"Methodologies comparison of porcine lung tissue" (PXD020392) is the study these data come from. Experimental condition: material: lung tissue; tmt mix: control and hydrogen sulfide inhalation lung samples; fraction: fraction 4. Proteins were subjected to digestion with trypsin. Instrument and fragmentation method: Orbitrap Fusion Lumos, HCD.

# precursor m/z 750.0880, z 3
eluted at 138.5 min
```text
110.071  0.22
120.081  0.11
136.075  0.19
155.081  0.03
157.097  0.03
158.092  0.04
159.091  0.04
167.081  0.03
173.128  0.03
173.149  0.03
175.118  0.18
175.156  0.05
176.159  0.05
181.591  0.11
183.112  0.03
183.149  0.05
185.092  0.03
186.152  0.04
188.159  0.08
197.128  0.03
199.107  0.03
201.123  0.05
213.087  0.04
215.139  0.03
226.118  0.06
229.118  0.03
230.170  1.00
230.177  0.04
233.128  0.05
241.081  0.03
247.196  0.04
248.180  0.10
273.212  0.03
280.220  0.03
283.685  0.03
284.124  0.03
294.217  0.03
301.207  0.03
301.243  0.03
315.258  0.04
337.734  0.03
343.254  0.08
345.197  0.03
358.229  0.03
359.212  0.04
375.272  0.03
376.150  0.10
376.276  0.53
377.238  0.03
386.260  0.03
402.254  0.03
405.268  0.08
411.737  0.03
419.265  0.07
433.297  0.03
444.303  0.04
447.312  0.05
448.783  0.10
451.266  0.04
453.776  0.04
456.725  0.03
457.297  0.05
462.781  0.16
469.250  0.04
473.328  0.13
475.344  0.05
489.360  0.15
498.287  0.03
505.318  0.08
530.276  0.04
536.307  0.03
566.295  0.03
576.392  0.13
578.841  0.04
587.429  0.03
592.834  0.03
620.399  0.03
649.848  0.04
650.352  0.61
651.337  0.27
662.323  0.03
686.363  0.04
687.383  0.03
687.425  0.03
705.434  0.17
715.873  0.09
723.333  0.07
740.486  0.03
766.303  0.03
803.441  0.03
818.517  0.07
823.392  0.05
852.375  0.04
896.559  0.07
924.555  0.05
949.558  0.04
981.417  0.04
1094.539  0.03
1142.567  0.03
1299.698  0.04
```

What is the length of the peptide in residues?
Its length is 13 residues.

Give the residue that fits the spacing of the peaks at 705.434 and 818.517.
The spacing comes out at 113.083. That corresponds to leucine or isoleucine (L/I), residue mass 113.084.

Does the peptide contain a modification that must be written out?
Yes. Present: a TMT 6/10/11-plex tag on the N-terminus, a TMT 6/10/11-plex tag on K1 and a TMT 6/10/11-plex tag on K13.

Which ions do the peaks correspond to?
immonium Y (136.075), tag ion (230.170), b1(2+) (294.217), b2(2+) (337.734), internal PYD (376.150), y1 (376.276), b3(2+) (419.265), b4-H2O(2+) (453.776), b4(2+) (462.781), y2 (489.360), y3 (576.392), b1 (587.429), b6(2+) (592.834), b7(2+) (650.352), y4-H2O (687.425), y4 (705.434), b8(2+) (715.873), y5 (818.517), a4 (896.559), b4 (924.555), y6 (949.558), b7 (1299.698)

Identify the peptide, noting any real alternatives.
(+229.16)-K(+229.16)SYSPYDMLESIK(+229.16)
Estimated probability: 99%

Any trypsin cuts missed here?
1; cleavage was missed after K1.

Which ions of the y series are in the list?
y1, y2, y3, y4, y5 and y6.

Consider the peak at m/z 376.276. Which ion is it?
The ion observed at m/z 376.276 is y1. It represents the last residue (K), charge 1+.